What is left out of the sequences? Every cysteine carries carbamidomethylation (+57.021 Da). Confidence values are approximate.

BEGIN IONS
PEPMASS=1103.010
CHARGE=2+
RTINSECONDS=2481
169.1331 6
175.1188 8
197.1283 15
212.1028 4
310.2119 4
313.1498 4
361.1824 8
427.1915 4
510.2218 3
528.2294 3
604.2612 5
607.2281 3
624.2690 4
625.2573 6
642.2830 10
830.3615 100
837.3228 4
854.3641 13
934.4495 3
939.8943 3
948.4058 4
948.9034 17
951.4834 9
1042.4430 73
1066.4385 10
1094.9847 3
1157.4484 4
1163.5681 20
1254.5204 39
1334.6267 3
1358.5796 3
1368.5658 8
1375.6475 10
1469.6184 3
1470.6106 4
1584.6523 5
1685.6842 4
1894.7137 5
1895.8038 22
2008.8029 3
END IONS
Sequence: VPIPNTNTNPDPDPEQDADR (confident)
PTMs: none; Calculated mass: 2203.9982 Da; Cleavages seen: 9 of 19; Organism: Sordaria macrospora; Measured neutral mass: 2204.005 Da
Explained peaks: y7 (830.3615), y9 (1042.4430), y11 (1254.5204), y17 (1895.8038), b11 (1163.5681), b2 (197.1283), internal PNTNTN (642.2830), b13 (1375.6475), b9 (951.4834), y3 (361.1824), y1 (175.1188), y12 (1368.5658), a2 (169.1331), y13 isotope (1470.6106), internal PNTN (427.1915), internal PN (212.1028), y17++ (948.4058), b3 (310.2119), internal PNT (313.1498), y17-NH3++ (939.8943), y13 (1469.6184)

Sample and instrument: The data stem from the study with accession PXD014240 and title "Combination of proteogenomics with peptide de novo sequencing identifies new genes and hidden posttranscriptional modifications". The sample derives from Sordaria macrospora. Sample conditions: strain: R19027 (wild type); genotype: wild type; genome: PRJNA391581; material: mycelium; time: 7 days; medium: BMM liquid medium; method: trypsin digestion, pH 8. The protease used was trypsin.